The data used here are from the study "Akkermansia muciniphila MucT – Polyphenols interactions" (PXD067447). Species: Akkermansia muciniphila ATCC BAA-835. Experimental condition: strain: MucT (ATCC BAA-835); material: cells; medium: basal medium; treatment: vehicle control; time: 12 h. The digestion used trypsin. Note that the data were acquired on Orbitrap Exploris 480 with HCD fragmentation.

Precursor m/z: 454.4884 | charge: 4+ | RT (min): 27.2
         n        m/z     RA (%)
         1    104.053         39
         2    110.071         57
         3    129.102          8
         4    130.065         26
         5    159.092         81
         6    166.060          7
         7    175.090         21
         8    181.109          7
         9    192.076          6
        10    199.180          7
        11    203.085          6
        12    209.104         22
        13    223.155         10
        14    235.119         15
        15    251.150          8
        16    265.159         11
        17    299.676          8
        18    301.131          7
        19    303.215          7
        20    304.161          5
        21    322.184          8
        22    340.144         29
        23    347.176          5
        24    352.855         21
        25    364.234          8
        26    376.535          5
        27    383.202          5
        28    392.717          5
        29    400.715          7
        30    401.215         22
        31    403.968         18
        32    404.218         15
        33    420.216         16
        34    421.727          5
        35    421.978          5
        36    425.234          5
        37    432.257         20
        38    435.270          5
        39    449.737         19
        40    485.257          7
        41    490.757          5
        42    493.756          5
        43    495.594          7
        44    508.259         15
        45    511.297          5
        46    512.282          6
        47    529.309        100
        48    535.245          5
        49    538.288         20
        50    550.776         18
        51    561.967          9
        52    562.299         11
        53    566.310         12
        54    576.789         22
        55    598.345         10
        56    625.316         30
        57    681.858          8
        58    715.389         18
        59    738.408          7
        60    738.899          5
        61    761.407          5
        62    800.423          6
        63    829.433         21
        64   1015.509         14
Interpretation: MAHILPHWNWPERK, 0.99
Molecular formula: C85H123N25O18S
Calculated monoisotopic mass: 1813.9199 Da
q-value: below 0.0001
Peaks accounted for:
104.053	imm(M)
110.071	imm(H)
129.102	y1-H2O
159.092	imm(W)
175.090	a2
181.109	int(AH-CO)
203.085	b2
209.104	int(AH)
223.155	int(HI-CO)
235.119	int(PH)
251.150	int(HI)
265.159	y4^2
301.131	int(WN)
303.215	y2
340.144	b3
364.234	int(HIL)
383.202	int(PER)
400.715	b7^2
403.968	y12^4
404.218	y12^4 isotope
421.727	y13^4
421.978	y13^4 isotope
432.257	y3
435.270	int(AHIL)
493.756	b8^2
508.259	y7^2
511.297	y4-H2O
512.282	y4-NH3
529.309	y4
535.245	int(PHWN)
538.288	y12^3
550.776	b9^2
561.967	y13^3
562.299	y13^3 isotope
566.310	b5
576.789	y8^2
625.316	y9^2
681.858	y10^2
715.389	y5
800.423	b7
829.433	y6
1015.509	y7